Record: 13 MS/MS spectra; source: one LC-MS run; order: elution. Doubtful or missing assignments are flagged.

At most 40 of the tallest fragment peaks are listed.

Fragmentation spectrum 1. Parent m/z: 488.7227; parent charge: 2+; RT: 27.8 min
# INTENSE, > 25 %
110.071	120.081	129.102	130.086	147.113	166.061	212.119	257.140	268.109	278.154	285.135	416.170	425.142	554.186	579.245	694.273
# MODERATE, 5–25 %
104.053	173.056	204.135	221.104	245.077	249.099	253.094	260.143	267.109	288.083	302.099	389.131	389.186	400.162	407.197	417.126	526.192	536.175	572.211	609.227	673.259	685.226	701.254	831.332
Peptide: EHIYDDGK
Posterior probability: 0.90
PTMs: none | Error: +1.1 ppm | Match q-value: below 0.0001 | Measured neutral mass: 975.431 Da
Assigned peaks: 147.113 y1, 204.135 y2, 267.109 b2, 129.102 y1-H2O, 130.086 y1-NH3, 416.170 y4-H2O, 579.245 y5-H2O, 249.099 b2-H2O, 288.083 int DDG, 110.071 Imm-H

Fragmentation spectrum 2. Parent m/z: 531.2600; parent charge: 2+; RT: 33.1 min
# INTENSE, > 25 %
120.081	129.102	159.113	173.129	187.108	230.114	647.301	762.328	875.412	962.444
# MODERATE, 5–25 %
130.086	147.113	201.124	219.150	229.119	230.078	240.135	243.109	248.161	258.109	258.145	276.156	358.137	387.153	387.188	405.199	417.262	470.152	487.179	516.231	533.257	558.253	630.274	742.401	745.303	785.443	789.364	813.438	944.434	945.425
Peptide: VSIDNQEEK
Posterior probability: 0.99
PTMs: none | Error: +1.7 ppm | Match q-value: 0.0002 | Measured neutral mass: 1060.505 Da
Assigned peaks: 147.113 y1, 276.156 y2, 405.199 y3, 533.257 y4, 647.301 y5, 762.328 y6, 875.412 y7, 962.444 y8, 187.108 b2, 129.102 y1-H2O, 130.086 y1-NH3, 258.145 y2-H2O, 387.188 y3-H2O, 516.231 y4-NH3, 630.274 y5-NH3, 745.303 y6-NH3, 944.434 y8-H2O, 945.425 y8-NH3, 159.113 a2, 173.129 int SI-CO, 201.124 int SI, 229.119 int ID, 230.078 int DN, 230.114 int QE-CO, 243.109 int NQ, 258.109 int QE, 358.137 int DNQ, 387.153 int QEE, 487.179 int DNQE

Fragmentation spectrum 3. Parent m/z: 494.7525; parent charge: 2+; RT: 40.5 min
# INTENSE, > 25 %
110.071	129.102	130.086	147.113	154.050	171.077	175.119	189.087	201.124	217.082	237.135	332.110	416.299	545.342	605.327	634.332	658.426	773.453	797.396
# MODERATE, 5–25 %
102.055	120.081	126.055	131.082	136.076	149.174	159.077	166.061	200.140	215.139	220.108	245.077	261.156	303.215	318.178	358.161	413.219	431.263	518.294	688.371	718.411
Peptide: VHM[Oxidation]VDMIK
Posterior probability: 0.80
Close rivals: VHMVDM[Oxidation]IK 0.10
Measured neutral mass: 987.490 Da
Assigned peaks (top candidate): 147.113 y1, 605.327 y5, 237.135 b2, 129.102 y1-H2O, 130.086 y1-NH3, 688.371 y6-CH4SO, 110.071 Imm-H
Apparently also in the isolation window: SEDLELKR/2 at m/z 495.27, with 175.119 y1, 217.082 b2, 303.215 y2, 332.110 b3, 416.299 y3, 545.342 y4, 658.426 y5, 773.453 y6

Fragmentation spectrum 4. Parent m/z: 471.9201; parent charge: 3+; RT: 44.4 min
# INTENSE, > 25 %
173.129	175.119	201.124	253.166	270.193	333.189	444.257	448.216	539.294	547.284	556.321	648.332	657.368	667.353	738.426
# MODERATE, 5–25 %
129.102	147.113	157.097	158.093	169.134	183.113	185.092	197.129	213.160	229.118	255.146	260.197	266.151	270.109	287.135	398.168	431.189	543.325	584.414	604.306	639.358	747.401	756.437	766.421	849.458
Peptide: LRPGDQVTVDSAR
Posterior probability: 0.99
PTMs: none | Error: +0.9 ppm | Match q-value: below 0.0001 | Measured neutral mass: 1412.738 Da
Assigned peaks: 175.119 y1, 333.189 y3, 448.216 y4, 547.284 y5, 648.332 y6, 747.401 y7, 270.193 b2, 539.294 b5, 667.353 b6, 766.421 b7, 158.093 y1-NH3, 431.189 y4-NH3, 253.166 b2-NH3, 849.458 b8-H2O, 639.358 a6, 738.426 a7, 173.129 int VT-CO, 183.113 int VT-H2O, 201.124 int VT, 270.109 int PGD, 398.168 int PGDQ
Apparently also in the isolation window: SPVNVTAPR/2 at m/z 470.76, with 185.092 b2, 444.257 y4, 543.325 y5, 657.368 y6, 756.437 y7

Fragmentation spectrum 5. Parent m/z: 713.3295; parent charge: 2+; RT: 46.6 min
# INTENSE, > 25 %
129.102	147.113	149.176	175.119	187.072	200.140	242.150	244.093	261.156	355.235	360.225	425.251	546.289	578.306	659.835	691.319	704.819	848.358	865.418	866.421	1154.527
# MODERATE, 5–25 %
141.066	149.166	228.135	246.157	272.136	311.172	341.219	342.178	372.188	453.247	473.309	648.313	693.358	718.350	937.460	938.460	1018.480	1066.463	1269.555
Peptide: RDTTNMEFANAR
Posterior probability: 0.99
PTMs: none | Error: -1.6 ppm | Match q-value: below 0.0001 | Measured neutral mass: 1424.644 Da
Assigned peaks: 175.119 y1, 246.157 y2, 578.306 y5, 1154.527 y10, 1269.555 y11, 272.136 b2, 848.358 b7, 1066.463 b9, 704.819 prec-NH3++

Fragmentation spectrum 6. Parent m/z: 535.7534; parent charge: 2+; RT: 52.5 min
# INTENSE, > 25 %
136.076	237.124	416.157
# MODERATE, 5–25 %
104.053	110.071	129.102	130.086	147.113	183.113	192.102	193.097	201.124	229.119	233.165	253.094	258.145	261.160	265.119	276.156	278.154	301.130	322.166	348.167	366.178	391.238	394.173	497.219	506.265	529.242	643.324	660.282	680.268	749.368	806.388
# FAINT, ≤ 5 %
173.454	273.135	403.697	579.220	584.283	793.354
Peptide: TYYHDLMK
Posterior probability: 0.99
PTMs: none | Error: +1.8 ppm | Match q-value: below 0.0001 | Measured neutral mass: 1069.492 Da
Assigned peaks: 147.113 y1, 278.154 y2, 391.238 y3, 506.265 y4, 643.324 y5, 322.166 y5++, 806.388 y6, 403.697 y6++, 265.119 b2, 680.268 b5, 793.354 b6, 129.102 y1-H2O, 130.086 y1-NH3, 237.124 a2, 201.124 int DL-CO, 229.119 int DL, 253.094 int HD, 273.135 int YH-CO, 301.130 int YH, 366.178 int HDL, 416.157 int YHD, 497.219 int HDLM, 529.242 int YHDL, 579.220 int YYHD, 104.053 Imm-M, 110.071 Imm-H, 136.076 Imm-Y

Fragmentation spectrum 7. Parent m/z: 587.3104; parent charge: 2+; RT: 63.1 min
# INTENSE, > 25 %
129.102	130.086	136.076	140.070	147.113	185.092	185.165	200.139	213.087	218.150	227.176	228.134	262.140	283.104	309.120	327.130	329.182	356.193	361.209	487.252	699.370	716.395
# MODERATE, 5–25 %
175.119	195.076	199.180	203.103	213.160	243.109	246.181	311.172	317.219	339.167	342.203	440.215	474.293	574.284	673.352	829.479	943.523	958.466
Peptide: ETNLQNIVDK
Posterior probability: 0.99
PTMs: none | Error: +2.2 ppm | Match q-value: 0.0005 | Measured neutral mass: 1172.606 Da
Assigned peaks: 147.113 y1, 262.140 y2, 361.209 y3, 474.293 y4, 716.395 y6, 829.479 y7, 943.523 y8, 129.102 y1-H2O, 130.086 y1-NH3, 699.370 y6-NH3, 213.087 b2-H2O, 327.130 b3-H2O, 440.215 b4-H2O, 203.103 a2, 185.165 int IV-CO, 200.139 int NL-CO, 213.160 int IV, 228.134 int NL, 243.109 int QN, 311.172 int TNL-H2O, 329.182 int TNL, 356.193 int NLQ

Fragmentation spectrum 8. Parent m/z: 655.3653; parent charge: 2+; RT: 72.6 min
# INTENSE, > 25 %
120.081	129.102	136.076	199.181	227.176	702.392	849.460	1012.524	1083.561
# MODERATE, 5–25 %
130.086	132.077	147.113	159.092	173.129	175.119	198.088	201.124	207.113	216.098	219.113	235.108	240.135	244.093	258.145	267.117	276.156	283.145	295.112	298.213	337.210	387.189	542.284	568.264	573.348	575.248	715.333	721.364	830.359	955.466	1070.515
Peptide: IIAYFENVGRK
Posterior probability: 0.99
PTMs: none | Error: -2.3 ppm | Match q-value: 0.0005 | Measured neutral mass: 1308.716 Da
Assigned peaks: 147.113 y1, 573.348 y5, 702.392 y6, 849.460 y7, 1012.524 y8, 1083.561 y9, 542.284 y9++, 227.176 b2, 298.213 b3, 129.102 y1-H2O, 130.086 y1-NH3, 199.181 a2, 207.113 int AY-CO, 216.098 int EN-CO, 235.108 int AY, 244.093 int EN, 120.081 Imm-F, 136.076 Imm-Y

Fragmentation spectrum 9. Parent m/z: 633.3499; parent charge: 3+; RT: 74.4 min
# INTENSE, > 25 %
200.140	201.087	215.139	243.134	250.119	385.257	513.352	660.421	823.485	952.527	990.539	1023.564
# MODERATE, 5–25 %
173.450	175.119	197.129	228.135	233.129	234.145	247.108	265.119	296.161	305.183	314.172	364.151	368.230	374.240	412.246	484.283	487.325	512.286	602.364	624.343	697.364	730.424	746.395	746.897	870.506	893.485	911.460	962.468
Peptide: NIVEYDGIGLHKGEIIK
Posterior probability: 0.60
Measured neutral mass: 1897.028 Da
Assigned peaks: 228.135 b2, 200.140 a2
Apparently also in the isolation window: NYPYQLNISR/2 at m/z 634.33, with 175.119 y1, 602.364 y5, 730.424 y6, 893.485 y7, 990.539 y8

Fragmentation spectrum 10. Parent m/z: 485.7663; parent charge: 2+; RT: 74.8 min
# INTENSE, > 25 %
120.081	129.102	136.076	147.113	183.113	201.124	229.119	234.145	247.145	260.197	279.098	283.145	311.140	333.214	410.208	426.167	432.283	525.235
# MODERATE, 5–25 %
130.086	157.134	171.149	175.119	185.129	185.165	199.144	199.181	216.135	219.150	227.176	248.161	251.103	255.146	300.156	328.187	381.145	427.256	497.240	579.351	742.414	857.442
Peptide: IDYFVVSK
Posterior probability: 0.99
PTMs: none | Error: +0.9 ppm | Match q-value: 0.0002 | Measured neutral mass: 969.518 Da
Assigned peaks: 147.113 y1, 234.145 y2, 333.214 y3, 432.283 y4, 579.351 y5, 742.414 y6, 857.442 y7, 229.119 b2, 129.102 y1-H2O, 130.086 y1-NH3, 216.135 y2-H2O, 201.124 a2, 171.149 int VV-CO, 199.144 int VV, 219.150 int FV-CO, 247.145 int FV, 251.103 int DY-CO, 279.098 int DY, 283.145 int YF-CO, 311.140 int YF, 410.208 int YFV, 426.167 int DYF, 525.235 int DYFV, 120.081 Imm-F, 136.076 Imm-Y

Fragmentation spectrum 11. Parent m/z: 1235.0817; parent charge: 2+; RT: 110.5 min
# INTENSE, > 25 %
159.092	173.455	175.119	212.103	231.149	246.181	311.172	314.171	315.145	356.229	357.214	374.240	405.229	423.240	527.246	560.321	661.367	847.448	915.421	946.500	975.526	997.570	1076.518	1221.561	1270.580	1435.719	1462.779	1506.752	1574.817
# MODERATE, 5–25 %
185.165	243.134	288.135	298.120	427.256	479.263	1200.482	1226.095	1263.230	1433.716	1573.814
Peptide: KFFPDVTDEQWNDWTWQVK
Posterior probability: 0.45
Close rivals: KFFPNVTDEEWNDWTWQVK 0.40
Measured neutral mass: 2468.149 Da
Assigned peaks (top candidate): 246.181 y2, 374.240 y3, 560.321 y4, 661.367 y5, 847.448 y6, 1076.518 y8, 423.240 b3, 356.229 y3-H2O, 357.214 y3-NH3, 405.229 b3-H2O, 159.092 Imm-W

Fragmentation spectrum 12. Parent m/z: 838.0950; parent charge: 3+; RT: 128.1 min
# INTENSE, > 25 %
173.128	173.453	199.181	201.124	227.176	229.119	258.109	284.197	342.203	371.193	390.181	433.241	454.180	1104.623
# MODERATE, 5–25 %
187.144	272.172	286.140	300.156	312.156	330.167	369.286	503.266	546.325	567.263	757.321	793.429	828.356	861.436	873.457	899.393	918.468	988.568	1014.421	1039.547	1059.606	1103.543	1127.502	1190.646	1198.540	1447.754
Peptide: LLGIFSDDLGIDLGTSNTLIC[Carbamidomethyl]M[Oxidation]K
Posterior probability: 0.30
Close rivals: ILGIFSDDLGIDLGTSNTLIC[Carbamidomethyl]M[Oxidation]K 0.30
Measured neutral mass: 2511.263 Da
Assigned peaks (top candidate): 454.180 y3, 567.263 y4, 227.176 b2, 284.197 b3, 861.436 b8, 390.181 y3-CH4SO, 503.266 y4-CH4SO, 918.468 y8-CH4SO, 199.181 a2, 286.140 int DLG, 342.203 int IDL

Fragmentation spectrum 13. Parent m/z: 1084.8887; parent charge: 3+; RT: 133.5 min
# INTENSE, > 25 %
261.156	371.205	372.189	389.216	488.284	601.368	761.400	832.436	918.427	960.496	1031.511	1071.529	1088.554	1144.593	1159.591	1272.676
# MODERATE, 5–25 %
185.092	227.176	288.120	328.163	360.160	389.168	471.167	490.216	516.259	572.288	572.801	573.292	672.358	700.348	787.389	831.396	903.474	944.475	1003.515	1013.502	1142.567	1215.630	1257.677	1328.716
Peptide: ISKEDVDMIILATTTADYIAQGAAC[Carbamidomethyl]IVQNK
Posterior probability: 0.99
PTMs: carbamidomethylation on C25 | Error: +0.8 ppm | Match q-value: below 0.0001 | Measured neutral mass: 3251.644 Da
Assigned peaks: 261.156 y2, 389.216 y3, 488.284 y4, 601.368 y5, 761.400 y6, 832.436 y7, 903.474 y8, 960.496 y9, 1088.554 y10, 1159.591 y11, 1272.676 y12, 573.292 b5, 672.358 b6, 787.389 b7, 918.427 b8, 1031.511 b9, 516.259 b9++, 1144.593 b10, 572.801 b10++, 1257.677 b11, 1328.716 b12, 371.205 y3-H2O, 372.189 y3-NH3, 1071.529 y10-NH3, 1142.567 y11-NH3, 1013.502 b9-H2O, 1003.515 a9, 227.176 int II, 288.120 int TAD, 328.163 int AQGA, 360.160 int DMI, 389.168 int TTAD

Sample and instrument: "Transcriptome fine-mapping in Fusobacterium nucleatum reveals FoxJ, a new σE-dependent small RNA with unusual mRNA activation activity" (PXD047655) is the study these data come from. The sample was obtained from Fusobacterium nucleatum subsp. nucleatum ATCC 23726. Recorded for this sample: strain: ATCC 23726; material: cells; genome: NZ_CP028109.1. Proteins were cut into peptides with trypsin. Acquisition: HCD on Orbitrap Fusion.